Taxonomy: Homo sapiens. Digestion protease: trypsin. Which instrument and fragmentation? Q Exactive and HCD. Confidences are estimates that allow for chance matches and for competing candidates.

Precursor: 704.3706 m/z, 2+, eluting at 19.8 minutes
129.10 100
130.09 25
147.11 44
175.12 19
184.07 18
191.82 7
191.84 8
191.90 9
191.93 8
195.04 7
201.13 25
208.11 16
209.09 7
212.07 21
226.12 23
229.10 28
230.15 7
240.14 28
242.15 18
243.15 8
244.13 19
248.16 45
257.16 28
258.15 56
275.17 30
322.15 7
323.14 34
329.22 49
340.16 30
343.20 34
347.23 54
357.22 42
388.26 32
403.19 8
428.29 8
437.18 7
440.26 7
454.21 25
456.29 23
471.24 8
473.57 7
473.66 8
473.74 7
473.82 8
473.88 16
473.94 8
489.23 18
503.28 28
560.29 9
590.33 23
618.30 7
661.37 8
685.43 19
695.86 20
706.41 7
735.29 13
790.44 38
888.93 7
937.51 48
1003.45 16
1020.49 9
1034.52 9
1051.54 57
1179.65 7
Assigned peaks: y1-H2O (129.10) | y1-NH3 (130.09) | y1 (147.11) | internal TV (201.13) | b2-NH3 (212.07) | b2 (229.10) | internal IQ (242.15) | internal NK (243.15) | y2-H2O (257.16) | y2-NH3 (258.15) | y2 (275.17) | b3-NH3 (340.16) | y6-H2O²⁺ (343.20) | y3 (388.26) | internal STVD (403.19) | b4-NH3 (454.21) | b4 (471.24) | y4 (503.28) | y10²⁺ (590.33) | b5 (618.30) | precursor-NH3²⁺ (695.86) | y7 (790.44) | y8 (937.51) | b9-NH3 (1003.45) | b9 (1020.49) | y9-NH3 (1034.52) | y9 (1051.54) | y10 (1179.65)
Possible sequences:
- NNKNFSTVDIQK	99%
Calculated mass: 1406.7154 Da
Precursor mass error: +8.0 ppm
Backbone bonds with an ion: 8 of 11
Precursor neutral mass: 1406.727 Da
Residues the ladder does not order: S6-V8